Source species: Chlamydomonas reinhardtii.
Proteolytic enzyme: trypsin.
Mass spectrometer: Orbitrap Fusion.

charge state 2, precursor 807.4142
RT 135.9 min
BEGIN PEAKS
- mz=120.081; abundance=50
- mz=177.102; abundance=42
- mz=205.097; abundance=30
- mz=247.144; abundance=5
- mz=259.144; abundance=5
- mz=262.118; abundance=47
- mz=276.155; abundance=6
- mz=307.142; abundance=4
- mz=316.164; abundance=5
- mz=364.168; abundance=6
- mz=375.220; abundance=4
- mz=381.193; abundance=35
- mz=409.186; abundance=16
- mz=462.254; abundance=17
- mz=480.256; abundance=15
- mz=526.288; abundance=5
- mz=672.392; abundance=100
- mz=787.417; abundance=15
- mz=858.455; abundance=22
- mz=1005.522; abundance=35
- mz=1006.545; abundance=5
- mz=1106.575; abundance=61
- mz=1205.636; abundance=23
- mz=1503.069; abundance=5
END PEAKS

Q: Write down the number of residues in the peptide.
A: Residues: 15.

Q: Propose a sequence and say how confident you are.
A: GFGFVTFADPLSVEK
Probability correct: 99%
Close rivals: -

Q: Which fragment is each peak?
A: 672.39: y6 | 1106.58: y10 | 120.08: F immonium | 262.12: b3 | 177.10: a2 | 1005.52: y9 | 381.19: a4 | 205.10: b2 | 1205.64: y11 | 858.46: y8 | 462.25: y4 | 409.19: b4 | 787.42: y7 | 276.16: y2 | 526.29: int(PLSVE) | 247.14: int(FV) | 375.22: y3

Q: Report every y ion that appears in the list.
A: y2, y3, y4, y6, y7, y8, y9, y10 and y11.

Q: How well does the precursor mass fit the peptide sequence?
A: Referenced to the computed m/z of 807.4141, the error is +0.1 ppm.

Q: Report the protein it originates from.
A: Uncharacterized protein (CHLRE_10g428200v5, A8IBU6), residues 177 to 191.

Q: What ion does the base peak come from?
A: Ion y6 is the peak at m/z 672.392: the last 6 residues (PLSVEK), charge 1+.